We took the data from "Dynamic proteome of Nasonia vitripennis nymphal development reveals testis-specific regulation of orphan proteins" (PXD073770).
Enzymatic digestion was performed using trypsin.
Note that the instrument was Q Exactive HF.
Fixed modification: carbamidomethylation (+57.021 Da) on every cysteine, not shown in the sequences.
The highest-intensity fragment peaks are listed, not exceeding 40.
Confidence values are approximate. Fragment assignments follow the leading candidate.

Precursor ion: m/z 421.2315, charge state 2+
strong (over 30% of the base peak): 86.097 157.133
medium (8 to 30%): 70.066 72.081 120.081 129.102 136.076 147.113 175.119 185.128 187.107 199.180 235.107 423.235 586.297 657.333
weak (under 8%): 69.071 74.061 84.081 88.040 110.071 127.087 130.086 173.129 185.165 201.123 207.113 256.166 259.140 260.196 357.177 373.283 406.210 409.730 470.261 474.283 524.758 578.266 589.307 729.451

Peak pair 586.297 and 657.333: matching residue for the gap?
With a residue mass of 71.037, alanine (A) matches the gap of 71.036.

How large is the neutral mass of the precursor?
840.448 Da. Working: subtract the proton mass 1.00728 from the m/z, then multiply by 2.

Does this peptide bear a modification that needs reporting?
None.

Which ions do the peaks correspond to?
immonium T: 74.06
immonium L/I: 86.10
immonium F: 120.08
immonium Y: 136.08
a2: 157.13
y1: 175.12
b2: 185.13
int(AY-CO): 207.11
int(AY): 235.11
b3: 256.17
y2-NH3: 259.14
y3-NH3: 406.21
y3: 423.24
y4: 586.30
y5: 657.33

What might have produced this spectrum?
{"ALAYFTR": 0.99}